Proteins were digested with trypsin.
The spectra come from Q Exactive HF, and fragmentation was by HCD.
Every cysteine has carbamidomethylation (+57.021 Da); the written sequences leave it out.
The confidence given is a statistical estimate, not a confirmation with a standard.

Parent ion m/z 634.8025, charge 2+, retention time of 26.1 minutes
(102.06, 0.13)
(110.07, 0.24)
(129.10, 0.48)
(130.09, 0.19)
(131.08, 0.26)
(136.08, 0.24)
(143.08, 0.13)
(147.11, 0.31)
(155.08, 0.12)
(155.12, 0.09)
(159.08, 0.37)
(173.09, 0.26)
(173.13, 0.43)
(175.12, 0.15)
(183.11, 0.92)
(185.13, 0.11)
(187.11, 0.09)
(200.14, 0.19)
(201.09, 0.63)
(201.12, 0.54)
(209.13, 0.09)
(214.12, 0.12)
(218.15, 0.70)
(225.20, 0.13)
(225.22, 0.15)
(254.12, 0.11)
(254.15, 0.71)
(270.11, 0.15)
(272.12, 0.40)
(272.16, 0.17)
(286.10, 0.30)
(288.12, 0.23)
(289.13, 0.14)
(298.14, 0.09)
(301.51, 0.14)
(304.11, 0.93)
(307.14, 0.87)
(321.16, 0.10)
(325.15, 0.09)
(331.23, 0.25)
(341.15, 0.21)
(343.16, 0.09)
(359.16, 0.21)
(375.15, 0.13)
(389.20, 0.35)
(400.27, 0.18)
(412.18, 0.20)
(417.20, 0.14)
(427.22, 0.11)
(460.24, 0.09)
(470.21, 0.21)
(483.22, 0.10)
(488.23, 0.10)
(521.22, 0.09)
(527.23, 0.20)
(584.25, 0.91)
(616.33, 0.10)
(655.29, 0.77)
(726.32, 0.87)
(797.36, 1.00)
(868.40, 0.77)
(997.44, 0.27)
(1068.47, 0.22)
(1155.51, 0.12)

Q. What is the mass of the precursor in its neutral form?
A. A neutral mass of 1267.590 Da follows from (m/z − 1.00728) × 2.

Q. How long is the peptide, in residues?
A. Number of residues: 13.

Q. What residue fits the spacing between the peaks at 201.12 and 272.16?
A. Peak-to-peak difference 71.04; matches alanine (A), residue mass 71.04.

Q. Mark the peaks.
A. 147.11 (y(1) +K), 307.14 (y(2) +C), 470.21 (y(3) +Y), 527.23 (y(4) +G), 584.25 (y(5) +G), 655.29 (y(6) +A), 726.32 (y(7) +A), 797.36 (y(8) +A), 868.40 (y(9) +A), 997.44 (y(10) +E), 1068.47 (y(11) +A), 1155.51 (y(12) +S), 201.12 (b(2) +LS), 272.16 (b(3) +A), 129.10 (y(1)-H2O), 130.09 (y(1)-NH3), 289.13 (y(2)-H2O), 183.11 (b(2)-H2O), 254.15 (b(3)-H2O), 173.13 (a(2)), 131.08 (int(SA-CO)), 143.08 (int(AA)), 159.08 (int(SA)), 173.09 (int(AE-CO)), 201.09 (int(AE)), 214.12 (int(AAA)), 270.11 (int(SAE-H2O)), 272.12 (int(AEA)), 288.12 (int(SAE)), 343.16 (int(AEAA)), 359.16 (int(SAEA)), 102.06 (imm. E), 136.08 (imm. Y)

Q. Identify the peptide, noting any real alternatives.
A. LSAEAAAAGGYCK (secure)

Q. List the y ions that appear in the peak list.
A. y1, y2, y3, y4, y5, y6, y7, y8, y9, y10, y11 and y12.

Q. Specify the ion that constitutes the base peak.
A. At m/z 797.36 the ion is y(8), which denotes the last 8 residues (AAAGGYCK), charge 1+.

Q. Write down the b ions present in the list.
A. b2 and b3.

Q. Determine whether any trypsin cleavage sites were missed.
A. Zero missed sites.